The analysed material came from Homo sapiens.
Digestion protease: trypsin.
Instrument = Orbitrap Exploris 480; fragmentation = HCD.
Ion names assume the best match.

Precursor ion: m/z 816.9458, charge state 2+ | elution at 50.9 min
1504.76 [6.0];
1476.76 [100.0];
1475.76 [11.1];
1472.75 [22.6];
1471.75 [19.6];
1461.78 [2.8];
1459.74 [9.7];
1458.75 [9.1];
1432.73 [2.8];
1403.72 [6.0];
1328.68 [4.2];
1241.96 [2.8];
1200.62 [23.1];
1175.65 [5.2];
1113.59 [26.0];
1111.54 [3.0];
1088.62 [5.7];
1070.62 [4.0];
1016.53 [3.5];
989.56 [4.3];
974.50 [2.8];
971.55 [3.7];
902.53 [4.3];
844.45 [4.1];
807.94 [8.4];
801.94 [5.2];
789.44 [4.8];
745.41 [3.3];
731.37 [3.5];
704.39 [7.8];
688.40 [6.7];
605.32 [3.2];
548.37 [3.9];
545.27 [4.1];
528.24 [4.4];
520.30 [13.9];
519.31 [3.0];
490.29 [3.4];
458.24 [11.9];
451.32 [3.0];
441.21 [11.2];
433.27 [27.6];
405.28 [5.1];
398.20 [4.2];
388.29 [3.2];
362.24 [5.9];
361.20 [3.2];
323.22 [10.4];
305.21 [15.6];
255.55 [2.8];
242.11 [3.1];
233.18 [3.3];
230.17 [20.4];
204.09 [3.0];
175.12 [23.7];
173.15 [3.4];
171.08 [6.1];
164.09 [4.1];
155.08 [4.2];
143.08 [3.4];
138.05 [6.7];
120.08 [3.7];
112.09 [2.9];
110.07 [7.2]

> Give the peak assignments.
433.27: b1, 1113.59: y11, 175.12: y1, 1200.62: y12, 305.21: intact tag, 520.30: b2, 458.24: y4, 441.21: y4-NH3, 807.94: prec-H2O++, 688.40: b4, 1088.62: b8, 1175.65: b9, 405.28: a1, 789.44: b5, 528.24: y5-NH3, 989.56: b7, 902.53: b6, 844.45: y8, 545.27: y5, 1070.62: b8-H2O, 971.55: b7-H2O, 731.37: y7, 1016.53: y10, 242.11: int(SPG), 112.09: imm(R-NH3)

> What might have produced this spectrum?
[TMTpro]-QSPATLSVSPGER
Conf.: very high

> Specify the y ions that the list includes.
y1, y4, y5, y7, y8, y10, y11 and y12.